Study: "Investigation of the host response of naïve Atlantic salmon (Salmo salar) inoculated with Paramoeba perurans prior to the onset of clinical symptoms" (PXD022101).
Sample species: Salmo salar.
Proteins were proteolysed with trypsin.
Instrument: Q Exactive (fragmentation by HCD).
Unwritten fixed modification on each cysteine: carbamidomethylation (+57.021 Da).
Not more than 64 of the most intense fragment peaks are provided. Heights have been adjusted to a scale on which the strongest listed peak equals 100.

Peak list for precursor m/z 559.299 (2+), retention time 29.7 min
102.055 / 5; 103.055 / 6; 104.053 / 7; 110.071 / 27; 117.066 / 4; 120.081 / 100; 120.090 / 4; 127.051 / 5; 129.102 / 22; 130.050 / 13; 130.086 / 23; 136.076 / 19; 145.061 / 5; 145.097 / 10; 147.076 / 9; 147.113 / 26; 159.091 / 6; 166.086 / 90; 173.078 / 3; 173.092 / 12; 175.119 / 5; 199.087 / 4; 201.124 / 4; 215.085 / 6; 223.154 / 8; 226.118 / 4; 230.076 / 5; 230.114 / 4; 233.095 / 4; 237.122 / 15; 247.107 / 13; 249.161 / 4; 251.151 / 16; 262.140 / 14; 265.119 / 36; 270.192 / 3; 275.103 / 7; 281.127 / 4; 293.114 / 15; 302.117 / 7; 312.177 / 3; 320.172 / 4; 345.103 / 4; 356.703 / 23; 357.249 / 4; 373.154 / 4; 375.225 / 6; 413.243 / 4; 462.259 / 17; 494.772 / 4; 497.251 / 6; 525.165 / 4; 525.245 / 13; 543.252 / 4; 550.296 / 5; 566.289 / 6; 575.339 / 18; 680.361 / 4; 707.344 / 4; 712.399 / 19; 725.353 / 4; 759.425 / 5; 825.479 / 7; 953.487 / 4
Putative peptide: EYIHLSLDK
Conf.: high
Not ruled out: -
Modified residues: none
Formula: C51H80N12O16
Monoisotopic mass: 1116.5815 Da
Bonds covered: 8 of 8
Interpreted peaks: 265.119 a2; 110.071 imm(H); 147.113 y1; 130.086 y1-NH3; 356.703 y6^2; 129.102 y1-H2O; 136.076 imm(Y); 712.399 y6; 575.339 y5; 462.259 y4; 251.151 int(IH); 293.114 b2; 262.140 y2; 525.245 b4-H2O; 223.154 int(IH-CO); 825.479 y7; 275.103 b2-H2O; 375.225 y3; 102.055 a1; 550.296 parent-H2O^2; 543.252 b4; 953.487 b8-H2O; 201.124 int(LS); 725.353 b6-H2O; 494.772 y8^2; 413.243 y7^2